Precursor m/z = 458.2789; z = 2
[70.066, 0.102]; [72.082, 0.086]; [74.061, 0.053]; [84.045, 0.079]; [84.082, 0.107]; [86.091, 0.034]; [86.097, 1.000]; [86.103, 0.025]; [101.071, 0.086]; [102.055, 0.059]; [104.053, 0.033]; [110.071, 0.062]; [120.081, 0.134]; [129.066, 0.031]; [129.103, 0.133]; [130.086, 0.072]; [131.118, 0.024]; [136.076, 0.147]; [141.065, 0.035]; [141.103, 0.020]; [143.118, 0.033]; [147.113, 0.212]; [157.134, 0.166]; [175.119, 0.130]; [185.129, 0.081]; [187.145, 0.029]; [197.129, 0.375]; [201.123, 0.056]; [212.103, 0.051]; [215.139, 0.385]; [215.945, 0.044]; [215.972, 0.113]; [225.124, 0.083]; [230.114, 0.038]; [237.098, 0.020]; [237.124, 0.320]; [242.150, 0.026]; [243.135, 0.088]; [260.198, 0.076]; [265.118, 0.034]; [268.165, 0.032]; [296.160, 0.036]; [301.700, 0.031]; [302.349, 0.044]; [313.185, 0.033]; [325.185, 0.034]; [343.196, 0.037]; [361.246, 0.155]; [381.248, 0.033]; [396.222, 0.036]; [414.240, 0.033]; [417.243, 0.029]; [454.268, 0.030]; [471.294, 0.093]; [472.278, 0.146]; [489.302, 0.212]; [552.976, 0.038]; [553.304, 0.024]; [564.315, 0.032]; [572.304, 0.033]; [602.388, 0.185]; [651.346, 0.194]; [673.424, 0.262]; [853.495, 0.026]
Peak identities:
147.113	y1
260.198	y2
361.246	y3
489.302	y4
602.388	y5
301.700	y5 2+
673.424	y6
243.135	b2
129.103	y1-H2O
130.086	y1-NH3
471.294	y4-H2O
472.278	y4-NH3
225.124	b2-H2O
296.160	b3-H2O
102.055	a1
215.139	a2
157.134	int. LA-CO
185.129	int. LA
212.103	int. QT-H2O
230.114	int. QT
242.150	int. LQ
313.185	int. ALQ
325.185	int. LQT-H2O
343.196	int. LQT
74.061	Imm-T
84.045	Imm-E-H2O
84.082	Imm-K-NH3
86.097	Imm-L/I
101.071	Imm-Q
Top candidate: ELALQTLK 0.99
PTMs: none | Chemical formula: C41H74N10O13 | Precursor mass error: -0.5 ppm | Matched intensity: 62% | Cleavages seen: 6 of 7 | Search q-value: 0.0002 | Source protein: RNA helicase (QR46_3743, A0A132NQ69) | Protein's organism: Giardia duodenalis | Neutral mass: 914.543 Da

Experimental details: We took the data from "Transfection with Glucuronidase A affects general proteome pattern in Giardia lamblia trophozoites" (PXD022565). Source organism: Giardia duodenalis assemblage B. Experimental condition: strain: WBC6; material: trophozoites; genotype: wild type (untransfected); medium: modified TYI-S-33. The sample was digested using trypsin. These are HCD spectra acquired on Q Exactive HF.